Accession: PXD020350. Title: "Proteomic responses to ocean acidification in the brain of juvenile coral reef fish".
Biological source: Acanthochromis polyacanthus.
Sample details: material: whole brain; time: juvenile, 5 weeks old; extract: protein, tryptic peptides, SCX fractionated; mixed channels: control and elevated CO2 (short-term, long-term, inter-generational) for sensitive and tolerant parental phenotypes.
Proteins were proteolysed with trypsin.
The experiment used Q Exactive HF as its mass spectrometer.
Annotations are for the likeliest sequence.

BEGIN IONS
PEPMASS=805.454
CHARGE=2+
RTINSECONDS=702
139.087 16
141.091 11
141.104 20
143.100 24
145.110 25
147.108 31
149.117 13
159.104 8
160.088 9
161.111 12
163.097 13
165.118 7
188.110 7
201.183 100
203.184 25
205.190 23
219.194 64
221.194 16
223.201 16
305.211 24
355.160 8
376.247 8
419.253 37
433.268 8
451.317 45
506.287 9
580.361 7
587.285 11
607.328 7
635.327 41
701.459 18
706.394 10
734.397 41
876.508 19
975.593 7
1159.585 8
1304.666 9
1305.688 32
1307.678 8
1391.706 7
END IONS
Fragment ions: 451.32: y1 +K(+304.21), 580.36: y2 +E, 876.51: y6, 419.25: b1 +(+304.21)-N, 506.29: b2 +S, 635.33: b3 +E, 734.40: b4 +V, 1159.59: b9, 607.33: a3, 355.16: PGAE internal, 305.21: tag ion
Peptide: (+304.21)-NSEVAPGAEK(+304.21) (0.99)
Elemental formula: C55[13C]14H116N18[15N]2O23
Intensity explained: 31%
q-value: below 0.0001
Species: Acanthochromis polyacanthus
Observed mass: 1608.893 Da